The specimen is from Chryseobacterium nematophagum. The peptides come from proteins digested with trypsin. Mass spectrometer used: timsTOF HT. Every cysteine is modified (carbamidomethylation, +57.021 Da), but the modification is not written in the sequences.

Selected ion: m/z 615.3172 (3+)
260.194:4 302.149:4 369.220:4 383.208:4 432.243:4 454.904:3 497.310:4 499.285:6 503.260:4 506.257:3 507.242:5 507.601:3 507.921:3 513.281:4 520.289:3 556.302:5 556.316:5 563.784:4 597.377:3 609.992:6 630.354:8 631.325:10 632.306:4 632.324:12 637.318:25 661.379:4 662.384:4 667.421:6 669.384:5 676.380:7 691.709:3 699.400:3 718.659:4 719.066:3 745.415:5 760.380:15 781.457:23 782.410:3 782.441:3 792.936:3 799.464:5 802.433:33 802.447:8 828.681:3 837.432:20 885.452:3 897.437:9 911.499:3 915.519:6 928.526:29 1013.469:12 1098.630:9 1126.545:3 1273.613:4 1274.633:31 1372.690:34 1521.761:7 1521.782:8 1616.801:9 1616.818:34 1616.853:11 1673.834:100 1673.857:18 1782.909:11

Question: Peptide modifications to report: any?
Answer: No, nothing to report.

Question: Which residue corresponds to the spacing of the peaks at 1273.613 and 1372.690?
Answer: The gap comes to 99.077. The residue that fits is valine (V), residue mass 99.068.

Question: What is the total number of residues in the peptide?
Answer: 17 residues in total.

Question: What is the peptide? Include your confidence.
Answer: {"AVGPFVFIDHMGPSELK": 0.99}

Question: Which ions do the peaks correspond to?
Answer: 260.194: y_2; 302.149: internal GPF; 507.242: y_9^2; 556.302: y_5-17; 563.784: y_10^2; 630.354: y_6; 637.318: y_11^2; 760.380: y_13^2; 837.432: y_15^2; 1013.469: y_9; 1126.545: y_10; 1273.613: y_11; 1372.690: y_12; 1616.818: y_14; 1673.834: y_15

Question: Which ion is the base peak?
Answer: m/z 1673.834, ion y_15, the last 15 residues (GPFVFIDHMGPSELK), charge 1+.

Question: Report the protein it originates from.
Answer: Pirin family protein (D1632_15305, A0A3M7L856), residues 31 to 47; the same sequence is also encoded elsewhere (other genes: 1).